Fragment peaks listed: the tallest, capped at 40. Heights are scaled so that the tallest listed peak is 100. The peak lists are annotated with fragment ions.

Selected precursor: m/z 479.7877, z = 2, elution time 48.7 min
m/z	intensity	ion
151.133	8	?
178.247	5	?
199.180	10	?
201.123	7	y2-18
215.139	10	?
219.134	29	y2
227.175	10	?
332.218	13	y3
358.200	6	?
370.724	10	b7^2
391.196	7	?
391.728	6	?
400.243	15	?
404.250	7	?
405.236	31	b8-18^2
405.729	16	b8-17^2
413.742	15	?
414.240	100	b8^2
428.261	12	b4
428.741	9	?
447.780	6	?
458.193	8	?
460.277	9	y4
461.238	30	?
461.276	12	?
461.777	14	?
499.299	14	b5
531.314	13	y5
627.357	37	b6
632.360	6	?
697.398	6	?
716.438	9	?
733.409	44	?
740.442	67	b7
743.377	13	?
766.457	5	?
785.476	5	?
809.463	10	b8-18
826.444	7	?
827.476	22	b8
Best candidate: SRALAQLSL [99%]
Calculated monoisotopic mass: 957.5607 Da | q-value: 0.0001 | From protein: Nicotinate phosphoribosyltransferase (NAPRT, Q6XQN6) | Stretches of unproven order: S1-L4
Apparently also in the isolation window: ILTDITKGV, 2+, precursor 480.29. Ions: b2 227.175; y4 404.250; y6 632.360; y7 733.409; b7 785.476

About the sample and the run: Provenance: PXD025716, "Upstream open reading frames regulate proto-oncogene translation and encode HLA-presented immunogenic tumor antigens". Sample species: Homo sapiens. Conditions of this sample: material: CD34-enriched hematopoietic progenitor cells from mobilized blood; clinical group: benign (no hematological malignancy); extract: HLA class I peptides (W6/32 immunoaffinity); method: nano-LC-MS/MS, Orbitrap Fusion Lumos, CID, positive. Enzyme field: none; sample not digested. Fragmented by CID.